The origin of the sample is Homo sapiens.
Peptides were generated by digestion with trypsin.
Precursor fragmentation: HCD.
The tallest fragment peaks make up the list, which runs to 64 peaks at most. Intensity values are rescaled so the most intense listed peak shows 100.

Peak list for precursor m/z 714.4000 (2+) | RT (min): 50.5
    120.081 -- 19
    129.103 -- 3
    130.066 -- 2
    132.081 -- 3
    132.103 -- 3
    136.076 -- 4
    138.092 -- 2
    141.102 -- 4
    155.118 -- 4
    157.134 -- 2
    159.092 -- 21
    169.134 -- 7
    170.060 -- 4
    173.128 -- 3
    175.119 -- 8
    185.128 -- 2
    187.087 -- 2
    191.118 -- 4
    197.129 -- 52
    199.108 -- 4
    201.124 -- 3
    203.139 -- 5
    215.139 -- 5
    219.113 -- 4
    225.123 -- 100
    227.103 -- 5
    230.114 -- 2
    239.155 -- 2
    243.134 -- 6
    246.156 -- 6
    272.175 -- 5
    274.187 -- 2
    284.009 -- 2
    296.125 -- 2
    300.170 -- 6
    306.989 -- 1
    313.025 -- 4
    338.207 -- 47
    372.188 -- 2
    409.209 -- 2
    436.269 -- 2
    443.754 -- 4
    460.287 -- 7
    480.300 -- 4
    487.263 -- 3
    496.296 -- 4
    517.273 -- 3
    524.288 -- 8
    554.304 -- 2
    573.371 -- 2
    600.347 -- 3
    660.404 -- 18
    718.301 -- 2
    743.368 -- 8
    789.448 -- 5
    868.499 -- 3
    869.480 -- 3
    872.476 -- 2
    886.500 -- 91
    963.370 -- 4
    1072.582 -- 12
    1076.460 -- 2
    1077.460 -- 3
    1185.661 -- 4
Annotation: 159.092 imm(W), 173.128 internal-SI-28, 175.119 y1, 199.108 internal-PE-28, 201.124 internal-SI, 215.139 a2, 225.123 b2-18, 227.103 internal-PE, 243.134 b2, 272.175 internal-LW-28, 274.187 y2, 300.170 internal-LW, 338.207 b3-18, 443.754 y8^2, 460.287 y4, 524.288 b4-18, 573.371 y5, 660.404 y6, 789.448 y7, 869.480 y8-17, 886.500 y8, 1072.582 y9, 1185.661 y10
Putative peptide: (ac)-TVLWPESISVVR
Reliability: 0.99
Other possibilities: none close
Modified residues: acetylation on the N-terminus | Formula: C66H106N16O19 | Theoretical neutral mass: 1426.7820 Da | Bonds covered: 9 of 11 | From protein: Interleukin-4 receptor subunit alpha (IL4R, P24394) | Protein positions: 349-360 | Taxon: Homo sapiens | Precursor neutral mass: 1426.785 Da | Order not fixed by the main ion series: T1-V2, S9-V10